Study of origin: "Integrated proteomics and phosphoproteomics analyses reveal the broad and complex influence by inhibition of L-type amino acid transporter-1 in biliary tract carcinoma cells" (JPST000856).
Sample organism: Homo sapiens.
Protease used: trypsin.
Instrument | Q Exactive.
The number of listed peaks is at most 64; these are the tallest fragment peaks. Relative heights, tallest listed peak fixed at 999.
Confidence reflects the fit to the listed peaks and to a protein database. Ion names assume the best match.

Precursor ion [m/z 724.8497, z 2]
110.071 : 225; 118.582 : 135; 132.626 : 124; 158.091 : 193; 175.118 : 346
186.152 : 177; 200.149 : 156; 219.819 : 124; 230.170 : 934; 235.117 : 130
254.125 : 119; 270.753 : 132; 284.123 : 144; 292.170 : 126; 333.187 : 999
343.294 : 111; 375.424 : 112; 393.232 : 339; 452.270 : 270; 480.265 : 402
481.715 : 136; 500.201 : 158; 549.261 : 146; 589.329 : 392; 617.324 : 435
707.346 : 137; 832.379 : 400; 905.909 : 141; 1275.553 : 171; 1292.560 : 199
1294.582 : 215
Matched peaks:
| m/z | ion |
|---|---|
| 175.118 | y1 +R |
| 333.187 | y3 +GT |
| 549.261 | y5 +TD |
| 832.379 | y8 +PGE |
| 393.232 | b1 +(+229.16)-Y |
| 480.265 | b2 +S |
| 617.324 | b3 +H |
| 158.091 | y1-NH3 |
| 452.270 | a2 |
| 589.329 | a3 |
| 235.117 | internal HP |
| 284.123 | internal PGE |
| 500.201 | internal PGETD |
| 110.071 | H immonium |
| 230.170 | tag ion |
Peptide matches: {"(+229.16)-YSHPGETDGTR": 0.98}
Molecular formula: C58[13C]4H94N17[15N]O22; Calculated monoisotopic mass: 1447.6895 Da; Bond coverage: 6 of 10; Species: Homo sapiens; Residues whose order the peaks leave open: P4-E6, T7-D8, G9-T10